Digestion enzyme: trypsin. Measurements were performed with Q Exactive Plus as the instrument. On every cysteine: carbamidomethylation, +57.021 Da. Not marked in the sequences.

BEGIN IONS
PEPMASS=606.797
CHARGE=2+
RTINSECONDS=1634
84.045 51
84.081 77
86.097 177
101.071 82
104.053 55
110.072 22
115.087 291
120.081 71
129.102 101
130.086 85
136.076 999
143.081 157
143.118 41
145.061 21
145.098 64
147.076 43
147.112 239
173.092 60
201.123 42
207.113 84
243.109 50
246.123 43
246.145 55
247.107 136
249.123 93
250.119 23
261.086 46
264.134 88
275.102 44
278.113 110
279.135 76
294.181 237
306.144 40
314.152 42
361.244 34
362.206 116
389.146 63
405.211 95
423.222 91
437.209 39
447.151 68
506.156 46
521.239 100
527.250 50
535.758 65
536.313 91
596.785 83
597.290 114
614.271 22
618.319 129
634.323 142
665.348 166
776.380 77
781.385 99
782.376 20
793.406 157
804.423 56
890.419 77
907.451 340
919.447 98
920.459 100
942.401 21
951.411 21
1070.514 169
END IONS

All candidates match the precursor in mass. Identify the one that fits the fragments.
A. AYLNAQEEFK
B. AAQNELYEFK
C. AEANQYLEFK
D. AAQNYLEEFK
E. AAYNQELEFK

E (AAYNQELEFK). Matched b and y ions stand at 3 for A, 6 for B, 4 for C, 7 for D and 10 for E.

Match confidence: secure, 99%
Ion assignments:
147.11 → y1
294.18 → y2
423.22 → y3
665.35 → y5
793.41 → y6
907.45 → y7
1070.51 → y8
535.76 → y8(2+)
143.08 → b2
306.14 → b3
129.10 → y1-18
130.09 → y1-17
405.21 → y3-18
776.38 → y6-17
890.42 → y7-17
527.25 → y8-17(2+)
115.09 → a2
243.11 → int. NQ
250.12 → int. YN-28
278.11 → int. YN
84.05 → immonium E-18
84.08 → immonium K-17
86.10 → immonium L/I
101.07 → immonium Q
120.08 → immonium F
136.08 → immonium Y